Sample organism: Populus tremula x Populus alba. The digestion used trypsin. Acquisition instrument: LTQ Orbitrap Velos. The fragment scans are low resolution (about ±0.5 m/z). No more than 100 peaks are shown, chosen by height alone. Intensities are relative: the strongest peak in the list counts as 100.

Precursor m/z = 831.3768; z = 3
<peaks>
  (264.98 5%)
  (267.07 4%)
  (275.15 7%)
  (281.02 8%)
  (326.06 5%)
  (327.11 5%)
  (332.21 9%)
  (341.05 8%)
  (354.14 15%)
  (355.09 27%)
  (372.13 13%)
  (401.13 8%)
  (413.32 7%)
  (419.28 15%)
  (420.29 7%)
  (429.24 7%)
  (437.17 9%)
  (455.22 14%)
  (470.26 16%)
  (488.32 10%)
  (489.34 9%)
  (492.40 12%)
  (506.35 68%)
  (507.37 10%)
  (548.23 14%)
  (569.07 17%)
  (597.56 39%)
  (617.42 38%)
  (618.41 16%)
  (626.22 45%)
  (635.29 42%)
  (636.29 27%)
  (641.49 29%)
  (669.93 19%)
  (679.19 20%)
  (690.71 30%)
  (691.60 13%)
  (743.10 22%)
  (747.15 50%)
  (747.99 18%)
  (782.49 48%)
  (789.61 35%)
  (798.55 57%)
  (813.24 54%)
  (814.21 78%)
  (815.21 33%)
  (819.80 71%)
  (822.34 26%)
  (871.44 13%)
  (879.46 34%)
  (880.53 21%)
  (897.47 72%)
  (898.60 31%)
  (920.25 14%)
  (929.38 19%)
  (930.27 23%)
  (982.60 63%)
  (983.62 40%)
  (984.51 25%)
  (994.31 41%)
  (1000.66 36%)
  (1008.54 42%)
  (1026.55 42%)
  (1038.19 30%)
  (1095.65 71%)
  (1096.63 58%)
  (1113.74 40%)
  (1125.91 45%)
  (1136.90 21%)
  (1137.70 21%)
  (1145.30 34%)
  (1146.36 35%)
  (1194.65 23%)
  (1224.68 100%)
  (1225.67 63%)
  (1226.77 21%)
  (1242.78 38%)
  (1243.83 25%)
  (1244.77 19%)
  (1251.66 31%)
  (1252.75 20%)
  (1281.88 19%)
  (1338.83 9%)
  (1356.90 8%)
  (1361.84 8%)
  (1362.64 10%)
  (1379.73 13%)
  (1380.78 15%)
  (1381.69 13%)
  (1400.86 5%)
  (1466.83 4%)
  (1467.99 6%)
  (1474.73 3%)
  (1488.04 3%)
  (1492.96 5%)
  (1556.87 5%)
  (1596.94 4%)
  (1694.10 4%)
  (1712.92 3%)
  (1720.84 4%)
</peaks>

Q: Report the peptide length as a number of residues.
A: Peptide length = 21 residues.

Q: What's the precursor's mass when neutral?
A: M = (m/z − 1.00728) × 3 = 2491.109 Da.

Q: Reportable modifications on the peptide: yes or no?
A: Yes. Modification list: carbamidomethylation on C20.

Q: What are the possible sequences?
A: QALEDWAANHNETDDFKSLC(cam)K
Conf.: 0.99

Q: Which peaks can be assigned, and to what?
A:
b10++ 569.07
b11++ 626.22
y5 635.29
y11-H2O++ 669.93
y11++ 679.19
b12++ 690.71
y12++ 747.15
y6 782.49
b14-H2O++ 789.61
b14++ 798.55
b7 814.21
b7 13C 815.21
y7 897.47
y7 13C 898.60
b16++ 929.38
y9 1113.74
y10 1242.78
y10 13C 1243.83
b12 1379.73

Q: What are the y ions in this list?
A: y5, y6, y7, y9, y10, y11 and y12.

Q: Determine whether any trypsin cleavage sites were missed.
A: Missed sites: 1, after K17.

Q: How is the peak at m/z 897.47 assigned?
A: At m/z 897.47 the ion is y7, which denotes the last 7 residues (DFKSLCK), charge 1+.